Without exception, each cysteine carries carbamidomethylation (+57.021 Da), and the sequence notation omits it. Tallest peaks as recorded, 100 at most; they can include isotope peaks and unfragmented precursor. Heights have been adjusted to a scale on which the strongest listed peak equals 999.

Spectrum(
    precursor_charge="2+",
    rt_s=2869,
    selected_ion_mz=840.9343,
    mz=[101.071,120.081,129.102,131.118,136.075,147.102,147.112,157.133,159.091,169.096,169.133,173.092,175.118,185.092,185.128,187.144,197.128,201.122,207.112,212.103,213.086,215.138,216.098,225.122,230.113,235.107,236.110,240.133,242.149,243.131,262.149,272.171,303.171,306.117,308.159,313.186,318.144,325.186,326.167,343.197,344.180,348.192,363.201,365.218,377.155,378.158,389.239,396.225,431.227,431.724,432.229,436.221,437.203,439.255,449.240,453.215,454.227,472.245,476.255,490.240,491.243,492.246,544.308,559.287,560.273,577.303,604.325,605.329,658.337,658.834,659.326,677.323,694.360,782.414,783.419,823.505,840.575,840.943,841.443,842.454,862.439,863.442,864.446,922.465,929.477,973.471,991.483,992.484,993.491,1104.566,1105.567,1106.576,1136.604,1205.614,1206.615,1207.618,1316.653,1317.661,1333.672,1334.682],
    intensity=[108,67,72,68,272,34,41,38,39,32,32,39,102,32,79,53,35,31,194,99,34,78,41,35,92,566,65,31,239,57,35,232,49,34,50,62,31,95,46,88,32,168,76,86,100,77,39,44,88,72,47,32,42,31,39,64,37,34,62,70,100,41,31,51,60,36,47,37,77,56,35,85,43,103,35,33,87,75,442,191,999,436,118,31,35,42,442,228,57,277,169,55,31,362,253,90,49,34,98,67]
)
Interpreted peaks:
y_7: 862.44
b_2: 235.11
y_8: 991.48
y_7 isotope: 863.44
y_10: 1205.61
y_9: 1104.57
immonium Y: 136.08
y_10 isotope: 1206.62
internal LQ: 242.15
y_8 isotope: 992.48
a_2: 207.11
y_9 isotope: 1105.57
b_3: 348.19
y_7 2nd isotope: 864.45
immonium Q: 101.07
y_1: 175.12
internal QT-H2O: 212.10
y_11: 1333.67
internal LQT-H2O: 325.19
internal QT: 230.11
y_10 2nd isotope: 1207.62
internal LQT: 343.20
y_5-NH3: 677.32
internal AL: 185.13
internal TL: 215.14
y_11-H2O^2+: 658.34
y_3: 363.20
y_7^2+: 431.72
y_11 isotope: 1334.68
b_2 isotope: 236.11
internal ALQ: 313.19
b_5-NH3: 560.27
y_8 2nd isotope: 993.49
y_11-H2O^2+ isotope: 658.83
y_9 2nd isotope: 1106.58
internal TL-CO: 187.14
b_5-H2O: 559.29
y_11-NH3: 1316.65
y_7^2+ isotope: 432.23
y_8-H2O: 973.47
immonium W: 159.09
internal AL-CO: 157.13
internal TL-H2O: 197.13
y_2: 262.15
y_11-NH3 isotope: 1317.66
internal TLE: 344.18
internal PA: 169.10
Candidate: YALQTLEPAW[Dioxidation]ITSR
Probability correct: 0.85
Close rivals: none close
PTMs: dioxidation on W10; Error: +1.3 ppm

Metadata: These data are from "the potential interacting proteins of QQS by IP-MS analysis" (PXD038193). The material is from Arabidopsis thaliana. Proteolysis: trypsin. Instrument: LTQ; fragmentation: HCD.